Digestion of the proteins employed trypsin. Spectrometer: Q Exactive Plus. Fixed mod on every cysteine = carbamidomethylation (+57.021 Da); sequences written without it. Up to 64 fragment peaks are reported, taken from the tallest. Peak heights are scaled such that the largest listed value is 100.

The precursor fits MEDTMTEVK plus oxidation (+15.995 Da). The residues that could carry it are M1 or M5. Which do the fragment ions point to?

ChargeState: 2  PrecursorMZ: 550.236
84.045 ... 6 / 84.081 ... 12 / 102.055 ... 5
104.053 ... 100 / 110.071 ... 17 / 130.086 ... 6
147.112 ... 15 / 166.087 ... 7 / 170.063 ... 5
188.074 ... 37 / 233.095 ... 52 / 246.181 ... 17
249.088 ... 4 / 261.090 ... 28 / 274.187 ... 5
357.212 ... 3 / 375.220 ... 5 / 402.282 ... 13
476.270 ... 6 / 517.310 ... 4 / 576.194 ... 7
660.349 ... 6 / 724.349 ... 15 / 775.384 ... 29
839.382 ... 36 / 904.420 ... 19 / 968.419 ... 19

site: M5 | peptide: MEDTM[+15.9949]TEVK. A fit to b2 at 261.090, y7 at 839.382 and y8 at 968.419 is obtained with M5 and not with M1.

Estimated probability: 99%
Peak identities:
| m/z | ion |
|---|---|
| 84.05 | imm(E-18) |
| 84.08 | imm(K-17) |
| 102.06 | imm(E) |
| 104.05 | imm(M) |
| 130.09 | y1-17 |
| 147.11 | y1 |
| 233.10 | a2 |
| 246.18 | y2 |
| 249.09 | TM[+15.9949] internal |
| 261.09 | b2 |
| 357.21 | y3-18 |
| 375.22 | y3 |
| 476.27 | y4 |
| 724.35 | y6 |
| 775.38 | y7-64 |
| 839.38 | y7 |
| 904.42 | y8-64 |
| 968.42 | y8 |